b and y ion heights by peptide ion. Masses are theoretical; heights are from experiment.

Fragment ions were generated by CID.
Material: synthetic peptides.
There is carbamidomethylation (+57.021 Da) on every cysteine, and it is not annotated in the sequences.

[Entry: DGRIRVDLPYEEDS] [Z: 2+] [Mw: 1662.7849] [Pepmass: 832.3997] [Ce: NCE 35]
peak|Mass|height|ion
1|406.722|2|b7++
2|593.322|2|b10++
3|598.342|2|b5+
4|657.844|14|b11++
5|697.410|10|b6+
6|722.365|34|b12++
7|739.278|14|y6+
8|774.886|85|y13++
9|779.878|100|b13++
10|812.437|31|b7+
11|852.362|36|y7+
12|925.521|8|b8+
13|1335.643|2|y11+
$$$$

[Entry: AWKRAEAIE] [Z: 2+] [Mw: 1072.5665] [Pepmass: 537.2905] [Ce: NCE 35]
peak|Mass|height|ion
1|258.124|13|b2+
2|261.145|8|y2+
3|271.664|2|b4++
4|307.182|2|b5++
5|332.182|2|y3+
6|371.703|7|b6++
7|407.222|8|b7++
8|408.732|8|y7++
9|463.764|100|b8++
10|501.772|7|y8++
11|542.320|1|b4+
12|613.357|4|b5+
13|688.362|8|y6+
14|742.399|19|b6+
15|813.437|18|b7+
16|816.457|13|y7+
17|926.521|14|b8+
$$$$

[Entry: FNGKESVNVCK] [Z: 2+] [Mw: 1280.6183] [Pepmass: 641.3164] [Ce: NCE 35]
peak|Mass|height|ion
1|262.119|11|b2+
2|307.143|37|y2+
3|319.140|6|b3+
4|406.212|13|y3+
5|447.235|5|b4+
6|482.250|11|y8++
7|488.248|3|b9++
8|510.761|61|y9++
9|520.255|35|y4+
10|567.782|42|y10++
11|576.278|21|b5+
12|619.323|35|y5+
13|663.310|5|b6+
14|706.355|60|y6+
15|762.378|16|b7+
16|835.398|100|y7+
17|876.421|11|b8+
18|963.493|16|y8+
19|975.489|29|b9+
20|1020.514|44|y9+
21|1134.557|3|y10+
22|1135.520|16|b10+
$$$$

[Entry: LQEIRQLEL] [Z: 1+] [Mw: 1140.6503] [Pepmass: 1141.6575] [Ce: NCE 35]
peak|Mass|height|ion
1|371.193|4|b3+
2|484.277|3|b4+
3|640.378|32|b5+
4|658.388|17|y5+
5|768.436|8|b6+
6|771.472|97|y6+
7|881.520|9|b7+
8|900.515|5|y7+
9|1010.563|66|b8+
10|1028.573|100|y8+
$$$$

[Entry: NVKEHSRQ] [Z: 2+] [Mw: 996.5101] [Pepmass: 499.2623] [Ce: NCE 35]
peak|Mass|height|ion
1|147.076|4|y1+
2|214.119|7|b2+
3|303.178|5|y2+
4|328.659|2|y5++
5|342.214|5|b3+
6|390.210|18|y3+
7|392.707|100|y6++
8|426.228|42|b7++
9|442.241|26|y7++
10|471.256|26|b4+
11|527.268|53|y4+
12|608.315|9|b5+
13|656.311|71|y5+
14|695.347|4|b6+
15|784.406|42|y6+
16|851.448|9|b7+
$$$$

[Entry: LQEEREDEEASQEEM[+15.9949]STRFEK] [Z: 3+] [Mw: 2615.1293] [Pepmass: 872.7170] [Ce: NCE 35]
peak|Mass|height|ion
1|328.672|1|b5++
2|340.690|1|y5++
3|371.193|2|b3+
4|423.224|5|y3+
5|457.724|2|y7++
6|500.235|3|b4+
7|515.228|3|b8++
8|522.245|3|y8++
9|579.325|5|y4+
10|586.766|2|y9++
11|615.268|7|b10++
12|650.796|2|y10++
13|656.336|6|b5+
14|658.784|5|b11++
15|680.373|3|y5+
16|694.312|5|y11++
17|722.813|3|b12++
18|729.830|9|y12++
19|767.405|8|y6+
20|785.379|6|b6+
21|787.334|13|b13++
22|794.351|6|y13++
23|851.856|100|b14++
24|858.873|9|y14++
25|900.406|10|b7+
26|914.440|5|y7+
27|916.386|5|y15++
28|980.907|5|y16++
29|1019.413|1|b17++
30|1029.448|8|b8+
31|1043.483|6|y8+
32|1058.958|2|y17++
33|1097.464|12|b18++
34|1123.479|3|y18++
35|1158.491|15|b9+
36|1170.998|5|b19++
37|1172.525|7|y9+
38|1188.001|1|y19++
39|1229.528|10|b10+
40|1235.519|21|b20++
41|1252.030|3|y20++
42|1300.584|1|y10+
43|1316.560|5|b11+
44|1387.616|2|y11+
45|1573.661|2|b13+
46|1702.704|1|b14+
$$$$

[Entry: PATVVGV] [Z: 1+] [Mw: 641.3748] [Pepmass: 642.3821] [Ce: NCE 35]
peak|Mass|height|ion
1|270.145|10|b3+
2|274.176|2|y3+
3|369.213|45|b4+
4|373.245|2|y4+
5|468.282|100|b5+
6|474.292|4|y5+
7|525.303|28|b6+
$$$$

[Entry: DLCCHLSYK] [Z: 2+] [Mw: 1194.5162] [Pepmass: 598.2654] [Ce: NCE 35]
peak|Mass|height|ion
1|229.118|9|b2+
2|310.176|23|y2+
3|324.179|2|y5++
4|389.149|14|b3+
5|397.208|79|y3+
6|400.165|2|b6++
7|404.195|3|y6++
8|443.681|2|b7++
9|484.210|100|y7++
10|510.292|31|y4+
11|525.213|2|b8++
12|540.752|90|y8++
13|549.180|8|b4+
14|647.351|27|y5+
15|686.238|23|b5+
16|799.323|80|b6+
17|807.382|70|y6+
18|886.355|43|b7+
19|967.412|72|y7+
20|1049.418|28|b8+
$$$$

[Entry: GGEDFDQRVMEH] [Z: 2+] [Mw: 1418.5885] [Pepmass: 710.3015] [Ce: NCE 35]
peak|Mass|height|ion
1|244.093|2|b3+
2|285.119|8|y2+
3|359.120|6|b4+
4|400.198|13|y6++
5|416.160|11|y3+
6|453.191|3|b8++
7|457.711|2|y7++
8|506.188|7|b5+
9|515.228|11|y4+
10|531.245|37|y8++
11|568.245|7|b10++
12|588.759|40|y9++
13|621.215|24|b6+
14|632.767|14|b11++
15|653.280|32|y10++
16|671.329|26|y5+
17|681.791|42|y11++
18|749.274|7|b7+
19|799.388|49|y6+
20|905.375|12|b8+
21|914.415|25|y7+
22|1004.443|21|b9+
23|1061.483|7|y8+
24|1135.484|42|b10+
25|1176.510|3|y9+
26|1264.526|100|b11+
$$$$